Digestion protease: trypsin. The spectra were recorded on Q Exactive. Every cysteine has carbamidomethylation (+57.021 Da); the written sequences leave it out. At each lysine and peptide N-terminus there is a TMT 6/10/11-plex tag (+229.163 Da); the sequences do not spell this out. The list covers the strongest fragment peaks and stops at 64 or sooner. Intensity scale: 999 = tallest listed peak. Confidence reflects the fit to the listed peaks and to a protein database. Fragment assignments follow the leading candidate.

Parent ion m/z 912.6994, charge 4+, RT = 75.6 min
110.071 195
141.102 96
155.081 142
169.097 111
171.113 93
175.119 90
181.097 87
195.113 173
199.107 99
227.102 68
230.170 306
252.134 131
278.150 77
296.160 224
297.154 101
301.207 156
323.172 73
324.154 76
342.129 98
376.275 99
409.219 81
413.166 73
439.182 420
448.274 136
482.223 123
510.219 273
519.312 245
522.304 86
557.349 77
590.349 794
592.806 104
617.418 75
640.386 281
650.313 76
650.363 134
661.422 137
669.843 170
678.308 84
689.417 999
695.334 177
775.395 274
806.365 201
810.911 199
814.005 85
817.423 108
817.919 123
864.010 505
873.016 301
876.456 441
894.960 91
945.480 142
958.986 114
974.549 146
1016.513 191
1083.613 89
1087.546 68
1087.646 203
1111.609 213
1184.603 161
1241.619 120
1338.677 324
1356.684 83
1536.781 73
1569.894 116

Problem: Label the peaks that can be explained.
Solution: 110.071: immonium H, 141.102: int(AP-CO), 155.081: int(PG), 169.097: int(AP), 171.113: int(AV), 175.119: y1, 181.097: int(PT-H2O), 195.113: int(PP), 199.107: int(PT), 227.102: int(PE), 230.170: tag ion, 252.134: int(PGP), 278.150: int(PPT-H2O), 296.160: int(PPT), 297.154: int(PAQ), 301.207: b1, 323.172: int(QPP), 324.154: int(PPE), 342.129: int(PED), 409.219: y3, 413.166: int(PEDA), 439.182: int(PPED), 448.274: b2, 510.219: int(PPEDA), 519.312: b3, 522.304: y4, 590.349: b4, 592.806: y11-H3PO4^2+, 650.363: y5, 661.422: a5, 669.843: y13-H3PO4^2+, 689.417: b5, 775.395: b13^2+, 810.911: b14^2+, 817.423: y16-H3PO4^2+, 817.919: y16-H3PO4^2+ M+1, 876.456: y7, 894.960: b16^2+, 945.480: y8-H3PO4, 958.986: b17^2+, 974.549: b8, 1016.513: y9-H3PO4, 1083.613: a9, 1087.546: y10-H3PO4, 1111.609: b9, 1184.603: y11-H3PO4, 1241.619: y12-H3PO4, 1338.677: y13-H3PO4, 1536.781: y15-H3PO4

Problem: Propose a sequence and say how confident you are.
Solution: AFAAVPTSHPPEDAPAQPPTPGPAAS[Phospho]PEQLSFR
P(correct): 99%

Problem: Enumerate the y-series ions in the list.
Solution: y1, y3, y4, y5 and y7.

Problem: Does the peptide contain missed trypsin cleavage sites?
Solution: None were missed.

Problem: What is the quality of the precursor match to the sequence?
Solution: Using the theoretical m/z of 912.6988, one obtains an error of +0.7 ppm.